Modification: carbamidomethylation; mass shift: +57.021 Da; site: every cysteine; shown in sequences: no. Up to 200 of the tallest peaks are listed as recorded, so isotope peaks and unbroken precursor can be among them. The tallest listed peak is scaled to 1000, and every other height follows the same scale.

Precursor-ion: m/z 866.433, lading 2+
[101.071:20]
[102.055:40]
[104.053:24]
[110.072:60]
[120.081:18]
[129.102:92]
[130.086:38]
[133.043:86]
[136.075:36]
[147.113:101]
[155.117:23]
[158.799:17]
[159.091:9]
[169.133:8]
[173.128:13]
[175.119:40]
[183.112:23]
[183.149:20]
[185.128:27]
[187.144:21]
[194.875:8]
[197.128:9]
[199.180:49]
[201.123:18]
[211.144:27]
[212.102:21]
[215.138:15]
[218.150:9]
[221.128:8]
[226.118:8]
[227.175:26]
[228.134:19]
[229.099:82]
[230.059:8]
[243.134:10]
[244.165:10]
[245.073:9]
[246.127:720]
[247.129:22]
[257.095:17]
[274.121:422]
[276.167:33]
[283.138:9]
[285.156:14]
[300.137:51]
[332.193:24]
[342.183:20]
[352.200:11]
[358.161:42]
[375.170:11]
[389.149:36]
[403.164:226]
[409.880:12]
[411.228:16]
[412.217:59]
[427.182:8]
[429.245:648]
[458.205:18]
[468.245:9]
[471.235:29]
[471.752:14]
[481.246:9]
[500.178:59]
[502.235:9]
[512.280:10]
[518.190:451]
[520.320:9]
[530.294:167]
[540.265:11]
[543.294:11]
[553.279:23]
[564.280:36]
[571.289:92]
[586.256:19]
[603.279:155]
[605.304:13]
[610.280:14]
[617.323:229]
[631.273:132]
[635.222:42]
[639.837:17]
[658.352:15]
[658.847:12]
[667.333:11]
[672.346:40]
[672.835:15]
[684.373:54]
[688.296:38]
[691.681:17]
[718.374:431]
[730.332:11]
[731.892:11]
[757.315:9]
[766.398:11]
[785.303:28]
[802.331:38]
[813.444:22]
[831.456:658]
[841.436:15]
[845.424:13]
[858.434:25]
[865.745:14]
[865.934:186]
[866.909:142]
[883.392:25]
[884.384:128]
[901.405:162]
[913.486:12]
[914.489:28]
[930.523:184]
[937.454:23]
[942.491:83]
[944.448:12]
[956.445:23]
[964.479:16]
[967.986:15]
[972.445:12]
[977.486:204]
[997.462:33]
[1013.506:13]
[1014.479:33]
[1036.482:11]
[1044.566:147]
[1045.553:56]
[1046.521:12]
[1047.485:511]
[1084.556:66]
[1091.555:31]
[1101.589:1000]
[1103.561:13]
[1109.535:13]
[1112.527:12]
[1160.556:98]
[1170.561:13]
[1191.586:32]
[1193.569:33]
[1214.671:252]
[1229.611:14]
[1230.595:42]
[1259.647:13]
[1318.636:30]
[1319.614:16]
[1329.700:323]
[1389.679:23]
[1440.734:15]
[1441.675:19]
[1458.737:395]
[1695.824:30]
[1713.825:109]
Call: CLEDLGNVLTSTPNAK - confident, 99%
Mods: only the fixed ones
Explained intensity: 70%
Bond coverage: 14 of 15
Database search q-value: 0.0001
Taxon: Homo sapiens
Order taken from the database: C1-L2
Fragment ions: 102.06 [imm E], 129.10 [y1-H2O], 130.09 [y1-NH3], 133.04 [a1], 147.11 [y1], 187.14 [int(LT-CO)], 197.13 [int(LT-H2O)], 201.12 [y2-NH3], 212.10 [int(PN)], 215.14 [int(LT)], 218.15 [y2], 243.13 [int(LE)], 246.13 [a2], 247.13 [a2 M+1], 274.12 [b2], 283.14 [int(PNA)], 285.16 [int(LGN)], 332.19 [y3], 358.16 [int(LED)], 375.17 [a3], 403.16 [b3], 412.22 [y4-NH3], 429.25 [y4], 500.18 [b4-H2O], 512.28 [y5-H2O], 518.19 [b4], 530.29 [y5], 603.28 [a5], 617.32 [y6], 631.27 [b5], 688.30 [b6], 718.37 [y7], 802.33 [b7], 813.44 [y8-H2O], 831.46 [y8], 883.39 [b8-H2O], 884.38 [b8-NH3], 901.41 [b8], 930.52 [y9], 997.46 [b9-NH3], 1044.57 [y10], 1084.56 [y11-NH3], 1101.59 [y11], 1214.67 [y12], 1329.70 [y13], 1440.73 [y14-H2O], 1458.74 [y14]

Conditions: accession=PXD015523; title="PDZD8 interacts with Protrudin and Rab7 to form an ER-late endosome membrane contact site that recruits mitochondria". This one is from Homo sapiens. DSP-crosslinked HCT116 lysates; antibody pull-down on protein G magnetic beads, on-column trypsin digestion, C18 StageTips; 50 cm PepMap column, 140 min gradient, Q Exactive Plus, data-dependent top-10 HCD; MaxQuant/Andromeda peak lists. Cleavage enzyme: trypsin. Recorded on Q Exactive Plus. The software merged each recognised isotope cluster into one peak at charge 1.